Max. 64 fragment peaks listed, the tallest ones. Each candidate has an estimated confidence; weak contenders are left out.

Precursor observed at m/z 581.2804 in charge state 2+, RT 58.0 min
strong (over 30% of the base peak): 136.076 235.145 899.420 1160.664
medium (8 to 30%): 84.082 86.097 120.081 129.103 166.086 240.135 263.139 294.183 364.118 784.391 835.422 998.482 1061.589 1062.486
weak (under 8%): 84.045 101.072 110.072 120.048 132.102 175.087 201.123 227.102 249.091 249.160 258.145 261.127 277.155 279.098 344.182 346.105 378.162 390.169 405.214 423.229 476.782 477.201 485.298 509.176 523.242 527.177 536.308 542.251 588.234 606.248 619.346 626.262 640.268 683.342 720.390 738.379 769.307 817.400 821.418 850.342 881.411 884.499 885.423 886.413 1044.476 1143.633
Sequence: VYDTM[+15.9949]IEKF (99%)
PTMs: oxidation on M5 | Monoisotopic mass: 1160.5424 Da | Protein's organism: Homo sapiens
Ion assignments: 166.086: y_1, 294.183: y_2, 423.229: y_3, 536.308: y_4, 683.342: y_5, 784.391: y_6, 899.420: y_7, 1062.486: y_8, 263.139: b_2, 378.162: b_3, 277.155: y_2-NH3, 405.214: y_3-H2O, 619.346: y_5-CH4SO, 720.390: y_6-CH4SO, 835.422: y_7-CH4SO, 881.411: y_7-H2O, 998.482: y_8-CH4SO, 1044.476: y_8-H2O, 235.145: a_2, 240.135: EK-H2O internal, 249.091: TM[+15.9949] internal, 258.145: EK internal, 261.127: M[+15.9949]I internal, 279.098: YD internal, 346.105: DTM[+15.9949]-H2O internal, 364.118: DTM[+15.9949] internal, 390.169: M[+15.9949]IE internal, 477.201: DTM[+15.9949]I internal, 527.177: YDTM[+15.9949] internal, 84.045: Imm-E-H2O, 84.082: Imm-K-NH3, 86.097: Imm-L/I, 120.081: Imm-F, 136.076: Imm-Y

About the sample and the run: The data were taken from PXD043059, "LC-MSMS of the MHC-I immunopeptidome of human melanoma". The origin of the sample is Homo sapiens. Conditions of this sample: extract: MHC class I immunoprecipitated peptides. Protease: none. MS used: orbitrap.